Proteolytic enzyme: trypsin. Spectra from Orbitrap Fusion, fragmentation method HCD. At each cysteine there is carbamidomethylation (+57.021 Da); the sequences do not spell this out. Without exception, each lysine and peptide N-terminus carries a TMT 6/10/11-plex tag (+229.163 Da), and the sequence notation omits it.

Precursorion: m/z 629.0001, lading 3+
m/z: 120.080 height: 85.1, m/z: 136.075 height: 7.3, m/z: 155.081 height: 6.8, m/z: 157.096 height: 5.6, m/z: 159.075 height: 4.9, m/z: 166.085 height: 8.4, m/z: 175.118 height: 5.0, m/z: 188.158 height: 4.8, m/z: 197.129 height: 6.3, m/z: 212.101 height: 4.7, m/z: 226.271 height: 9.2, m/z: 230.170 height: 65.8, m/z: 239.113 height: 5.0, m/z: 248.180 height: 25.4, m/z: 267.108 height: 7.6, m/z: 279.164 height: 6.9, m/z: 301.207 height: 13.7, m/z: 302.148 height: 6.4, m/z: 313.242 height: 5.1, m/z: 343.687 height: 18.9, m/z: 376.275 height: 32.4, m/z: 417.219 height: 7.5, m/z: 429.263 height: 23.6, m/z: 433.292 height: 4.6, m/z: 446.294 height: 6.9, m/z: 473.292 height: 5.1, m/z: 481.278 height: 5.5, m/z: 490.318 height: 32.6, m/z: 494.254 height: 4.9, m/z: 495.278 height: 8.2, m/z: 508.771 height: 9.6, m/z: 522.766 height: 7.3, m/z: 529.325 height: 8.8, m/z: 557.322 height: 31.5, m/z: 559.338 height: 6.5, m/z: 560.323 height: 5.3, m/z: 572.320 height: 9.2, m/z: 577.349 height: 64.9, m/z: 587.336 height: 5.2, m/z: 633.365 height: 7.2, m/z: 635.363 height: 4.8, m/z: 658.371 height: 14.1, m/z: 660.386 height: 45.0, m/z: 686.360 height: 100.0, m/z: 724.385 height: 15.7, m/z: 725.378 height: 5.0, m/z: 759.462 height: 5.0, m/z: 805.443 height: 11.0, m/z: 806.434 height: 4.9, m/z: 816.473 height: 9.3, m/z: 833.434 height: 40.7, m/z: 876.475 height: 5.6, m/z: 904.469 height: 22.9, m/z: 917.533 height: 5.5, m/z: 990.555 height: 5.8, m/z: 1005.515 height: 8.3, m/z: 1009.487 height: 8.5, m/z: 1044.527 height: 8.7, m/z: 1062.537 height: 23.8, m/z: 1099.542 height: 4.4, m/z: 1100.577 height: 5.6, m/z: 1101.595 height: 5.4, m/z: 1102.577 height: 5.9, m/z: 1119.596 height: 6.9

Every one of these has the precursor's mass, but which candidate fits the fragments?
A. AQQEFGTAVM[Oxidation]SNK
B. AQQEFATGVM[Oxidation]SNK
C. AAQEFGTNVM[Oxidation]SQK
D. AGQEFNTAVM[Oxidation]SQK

B, AQQEFATGVM[Oxidation]SNK.

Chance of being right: 99%
Annotated peaks: 120.080 (F immonium); 157.096 (internal-GV); 159.075 (internal-TG); 230.170 (intact tag); 301.207 (b1); 376.275 (y1); 429.263 (b2); 473.292 (y2-NH3); 490.318 (y2); 529.325 (a3); 557.322 (b3); 559.338 (y3-H2O); 560.323 (y3-NH3); 577.349 (y3); 658.371 (a4); 660.386 (y4-CH4SO); 686.360 (b4); 724.385 (y4); 805.443 (y5-H2O); 816.473 (y6-CH4SO); 833.434 (b5); 876.475 (a6); 904.469 (b6); 1005.515 (b7); 1044.527 (b8-H2O); 1062.537 (b8)